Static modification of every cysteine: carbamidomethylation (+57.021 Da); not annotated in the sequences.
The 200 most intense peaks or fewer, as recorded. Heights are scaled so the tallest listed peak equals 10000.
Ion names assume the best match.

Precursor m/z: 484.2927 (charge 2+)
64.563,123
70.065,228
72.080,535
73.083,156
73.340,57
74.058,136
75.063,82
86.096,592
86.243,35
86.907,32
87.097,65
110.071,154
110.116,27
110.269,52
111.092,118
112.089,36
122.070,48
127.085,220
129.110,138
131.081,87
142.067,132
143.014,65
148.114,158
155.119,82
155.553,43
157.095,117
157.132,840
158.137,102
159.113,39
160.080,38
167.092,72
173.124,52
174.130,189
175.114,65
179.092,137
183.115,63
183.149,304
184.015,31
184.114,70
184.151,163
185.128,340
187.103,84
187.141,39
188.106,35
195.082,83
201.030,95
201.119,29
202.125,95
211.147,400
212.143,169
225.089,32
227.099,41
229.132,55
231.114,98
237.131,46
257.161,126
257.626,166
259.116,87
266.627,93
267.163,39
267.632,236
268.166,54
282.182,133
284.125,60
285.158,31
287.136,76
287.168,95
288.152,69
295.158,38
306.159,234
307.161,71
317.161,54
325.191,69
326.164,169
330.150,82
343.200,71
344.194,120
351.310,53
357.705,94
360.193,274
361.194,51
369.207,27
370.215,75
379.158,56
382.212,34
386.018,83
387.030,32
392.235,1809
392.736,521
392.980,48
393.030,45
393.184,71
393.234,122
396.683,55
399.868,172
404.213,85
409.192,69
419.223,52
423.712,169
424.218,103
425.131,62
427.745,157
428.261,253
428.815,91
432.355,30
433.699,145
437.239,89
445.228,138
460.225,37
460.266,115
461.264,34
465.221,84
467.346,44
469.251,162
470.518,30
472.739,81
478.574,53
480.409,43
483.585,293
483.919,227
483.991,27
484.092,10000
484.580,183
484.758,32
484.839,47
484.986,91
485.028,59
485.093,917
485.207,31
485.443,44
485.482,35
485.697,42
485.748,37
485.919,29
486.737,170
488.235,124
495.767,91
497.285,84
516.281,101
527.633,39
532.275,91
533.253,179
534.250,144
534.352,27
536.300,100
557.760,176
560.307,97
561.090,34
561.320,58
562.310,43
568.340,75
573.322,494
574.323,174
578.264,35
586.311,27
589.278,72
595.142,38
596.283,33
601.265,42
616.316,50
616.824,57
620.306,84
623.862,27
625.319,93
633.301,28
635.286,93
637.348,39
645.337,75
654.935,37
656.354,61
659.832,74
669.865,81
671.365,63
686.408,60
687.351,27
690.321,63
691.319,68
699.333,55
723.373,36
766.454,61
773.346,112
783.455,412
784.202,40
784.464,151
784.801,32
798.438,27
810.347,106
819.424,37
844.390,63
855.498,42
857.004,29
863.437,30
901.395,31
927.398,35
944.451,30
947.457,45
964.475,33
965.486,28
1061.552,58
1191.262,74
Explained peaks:
mz,ion
573.322,y5
287.168,y5 2+
686.408,y6 +I
783.455,y7 +P
392.235,y7 2+
427.745,y8 2+ +A
185.128,b2 +IA
282.182,b3 +P
157.132,a2
437.239,int. PIPE
70.065,immonium P
72.080,immonium V
86.096,immonium L/I
158.137,a2 iso1
392.736,y7 2+ iso1
574.323,y5 iso1
784.464,y7 iso1
Top hit: IAPIPEVTK
Match confidence: 0.80
Observed mass: 966.571 Da

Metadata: The sample originates from Haloferax mediterranei ATCC 33500. The sample: strain: R-4 (ATCC 33500); material: membrane fraction (detergent micelles); genotype: wild type; treatment: anaerobic with 50 mM nitrate (denitrifying); time: 6 days anaerobic incubation; medium: 20% salt water with 0.5% yeast extract; extract: Triton X-100 solubilised membrane proteins; method: reversed-phase peptide LC, positive ESI QTOF, Auto MS/MS. The proteins underwent trypsin digestion. Spectra were acquired by CID fragmentation.